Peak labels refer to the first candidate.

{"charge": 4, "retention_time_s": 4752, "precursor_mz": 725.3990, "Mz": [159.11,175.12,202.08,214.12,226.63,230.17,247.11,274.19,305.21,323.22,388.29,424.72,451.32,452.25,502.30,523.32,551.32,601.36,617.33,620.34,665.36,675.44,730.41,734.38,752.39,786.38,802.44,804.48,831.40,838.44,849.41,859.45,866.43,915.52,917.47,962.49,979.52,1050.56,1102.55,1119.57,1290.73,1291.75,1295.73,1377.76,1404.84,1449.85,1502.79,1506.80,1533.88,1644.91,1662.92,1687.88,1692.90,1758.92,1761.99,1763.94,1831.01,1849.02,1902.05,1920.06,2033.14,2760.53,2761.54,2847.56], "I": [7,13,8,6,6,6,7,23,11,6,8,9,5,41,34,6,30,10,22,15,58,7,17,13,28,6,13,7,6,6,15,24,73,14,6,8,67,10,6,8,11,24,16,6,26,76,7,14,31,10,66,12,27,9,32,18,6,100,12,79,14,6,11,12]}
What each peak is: 175.12 [y1 +R], 274.19 [y2 +V], 502.30 [y4 +VE], 617.33 [y5 +D], 730.41 [y6 +I], 859.45 [y7 +E], 1291.75 [y8 +K(tmtpro)], 1404.84 [y9 +L], 1533.88 [y10 +E], 1662.92 [y11 +E], 1761.99 [y12 +V], 1849.02 [y13 +S], 1920.06 [y14 +A], 2033.14 [y15 +L], 452.25 [b1 +(tmtpro)-M(ox)], 551.32 [b2 +V], 665.36 [b3 +N], 752.39 [b4 +S], 866.43 [b5 +N], 979.52 [b6 +L], 1050.56 [b7 +A], 1644.91 [y11-H2O], 1831.01 [y13-H2O], 1902.05 [y14-H2O], 601.36 [b3-CH4SO], 734.38 [b4-H2O], 802.44 [b5-CH4SO], 849.41 [b5-NH3], 915.52 [b6-CH4SO], 962.49 [b6-NH3], 1119.57 [b8-H2O], 523.32 [a2], 838.44 [a5], 202.08 [internal-NS], 214.12 [internal-VN], 675.44 [internal-ELK(tmtpro)], 804.48 [internal-EELK(tmtpro)], 305.21 [tag ion]
Call: (tmtpro)-M(ox)VNSNLASVEELK(tmtpro)EIDVEVR - almost certain
Formula: C112[13C]14H214N28[15N]4O42S | Mass error: +0.1 ppm | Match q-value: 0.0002 | Observed mass: 2897.567 Da

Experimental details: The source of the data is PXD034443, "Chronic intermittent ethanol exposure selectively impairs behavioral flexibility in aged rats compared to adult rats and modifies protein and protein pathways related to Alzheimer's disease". The sample was taken from Rattus norvegicus. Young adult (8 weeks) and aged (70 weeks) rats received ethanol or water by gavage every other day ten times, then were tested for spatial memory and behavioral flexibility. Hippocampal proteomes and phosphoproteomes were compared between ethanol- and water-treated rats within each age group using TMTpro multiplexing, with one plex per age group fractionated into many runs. Sample conditions: material: hippocampus; time: young adult (8 weeks old at start); tmt mix: ethanol gavage and water gavage rats; fraction: 22. Enzyme: trypsin. The mass spectrometer used for acquisition was Q Exactive HF.